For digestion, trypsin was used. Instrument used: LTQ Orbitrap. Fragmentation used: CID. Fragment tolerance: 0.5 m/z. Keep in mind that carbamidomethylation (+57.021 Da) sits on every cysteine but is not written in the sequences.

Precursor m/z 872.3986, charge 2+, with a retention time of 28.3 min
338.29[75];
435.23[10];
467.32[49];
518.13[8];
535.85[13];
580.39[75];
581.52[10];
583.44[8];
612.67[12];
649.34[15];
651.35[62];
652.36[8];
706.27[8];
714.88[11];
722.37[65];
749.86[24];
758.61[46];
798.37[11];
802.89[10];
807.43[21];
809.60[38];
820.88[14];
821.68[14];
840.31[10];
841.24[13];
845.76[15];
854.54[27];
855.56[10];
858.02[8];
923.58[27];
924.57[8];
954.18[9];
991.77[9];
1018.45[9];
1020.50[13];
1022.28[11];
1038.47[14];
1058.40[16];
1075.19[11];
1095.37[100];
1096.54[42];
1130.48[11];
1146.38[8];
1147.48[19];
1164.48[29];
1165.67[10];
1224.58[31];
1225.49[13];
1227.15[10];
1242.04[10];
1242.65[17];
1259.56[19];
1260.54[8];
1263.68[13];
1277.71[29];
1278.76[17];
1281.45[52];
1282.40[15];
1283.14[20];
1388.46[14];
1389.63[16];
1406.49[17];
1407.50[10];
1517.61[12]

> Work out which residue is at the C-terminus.
Arginine (R).

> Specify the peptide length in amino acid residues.
A total of 16 residues.

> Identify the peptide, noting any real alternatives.
IDSFGEGDNSAALEYR (99%)

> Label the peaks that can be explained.
338.29: y2, 435.23: a4, 467.32: y3, 580.39: y4, 581.52: y4 iso1, 649.34: b6, 651.35: y5, 652.36: y5 iso1, 706.27: b7, 714.88: y13^2+, 722.37: y6, 758.61: y14^2+, 809.60: y7, 923.58: y8, 924.57: y8 iso1, 1020.50: y9-H2O, 1022.28: b10, 1038.47: y9, 1095.37: y10, 1096.54: y10 iso1, 1146.38: b12-H2O, 1147.48: b12-NH3, 1164.48: b12, 1165.67: b12 iso1, 1224.58: y11, 1225.49: y11 iso1, 1259.56: b13-H2O, 1263.68: y12-H2O, 1277.71: b13, 1278.76: b13 iso1, 1281.45: y12, 1282.40: y12 iso1, 1389.63: b14-NH3, 1406.49: b14, 1407.50: b14 iso1

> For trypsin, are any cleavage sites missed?
The peptide contains none.

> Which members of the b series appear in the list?
b6, b7, b10, b12, b13 and b14.

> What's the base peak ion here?
m/z 1095.37 is assigned as y10, that is, the last 10 residues (GDNSAALEYR), charge 1+.

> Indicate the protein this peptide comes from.
Nucleolar RNA binding protein, putative (Tb09.160.3820, Q38F23), residues 428 to 443.